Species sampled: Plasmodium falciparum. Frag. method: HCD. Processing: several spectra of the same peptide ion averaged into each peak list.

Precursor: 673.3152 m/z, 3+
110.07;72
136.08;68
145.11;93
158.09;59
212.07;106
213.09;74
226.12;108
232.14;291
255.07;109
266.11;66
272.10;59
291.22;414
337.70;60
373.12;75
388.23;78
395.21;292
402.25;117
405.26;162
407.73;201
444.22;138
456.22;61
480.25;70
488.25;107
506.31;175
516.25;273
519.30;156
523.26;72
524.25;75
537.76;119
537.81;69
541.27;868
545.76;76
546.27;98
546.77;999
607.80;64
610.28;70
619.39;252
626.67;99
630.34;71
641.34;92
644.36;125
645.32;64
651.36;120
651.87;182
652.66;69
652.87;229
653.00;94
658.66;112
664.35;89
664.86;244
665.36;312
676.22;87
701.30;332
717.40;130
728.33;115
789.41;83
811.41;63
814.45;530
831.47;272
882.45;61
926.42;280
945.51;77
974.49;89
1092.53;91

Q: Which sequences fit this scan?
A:
- (+144.10)-K(+144.10)PC(+57.02)DTSDPQC(+57.02)PPDGR (confidence 0.99)

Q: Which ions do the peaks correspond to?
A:
- whole tag, 145.11
- y1-NH3+, 158.09
- y2+, 232.14
- b3++, 337.70
- internal-PC(+57.02)D, 373.12
- b4++, 395.21
- y4+, 444.22
- b6-H2O++, 480.25
- y5-H2O+, 523.26
- y5-NH3+, 524.25
- b7-H2O++, 537.76
- y5+, 541.27
- b7++, 546.77
- internal-PC(+57.02)DTSD, 676.22
- y6+, 701.30
- b4+, 789.41
- y8+, 926.42
- b7+, 1092.53

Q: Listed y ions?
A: y2, y4, y5, y6 and y8.

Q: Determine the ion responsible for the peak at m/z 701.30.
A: The identity of the m/z 701.30 peak is y6+: the last 6 residues (CPPDGR), charge 1+.